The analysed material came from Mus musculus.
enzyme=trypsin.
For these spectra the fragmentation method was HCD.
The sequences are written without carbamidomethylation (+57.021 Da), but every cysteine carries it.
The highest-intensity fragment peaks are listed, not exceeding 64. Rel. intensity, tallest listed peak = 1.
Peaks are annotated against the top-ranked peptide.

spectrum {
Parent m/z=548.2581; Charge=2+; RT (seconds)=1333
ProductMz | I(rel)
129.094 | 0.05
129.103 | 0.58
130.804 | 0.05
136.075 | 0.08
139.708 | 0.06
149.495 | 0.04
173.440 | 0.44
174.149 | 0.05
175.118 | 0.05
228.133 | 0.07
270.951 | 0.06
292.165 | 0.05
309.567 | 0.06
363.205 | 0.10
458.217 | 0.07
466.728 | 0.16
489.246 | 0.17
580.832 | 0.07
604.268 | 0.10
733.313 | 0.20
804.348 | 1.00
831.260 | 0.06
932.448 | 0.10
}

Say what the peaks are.
175.118 = y1, 489.246 = y4, 604.268 = y5, 733.313 = y6, 804.348 = y7, 932.448 = y8, 466.728 = y8(2+), 292.165 = b2, 363.205 = b3, 458.217 = y8-NH3(2+), 136.075 = Y immonium

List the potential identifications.
YKAEDEGQR (99%)

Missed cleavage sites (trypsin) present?
missed=1; after K2.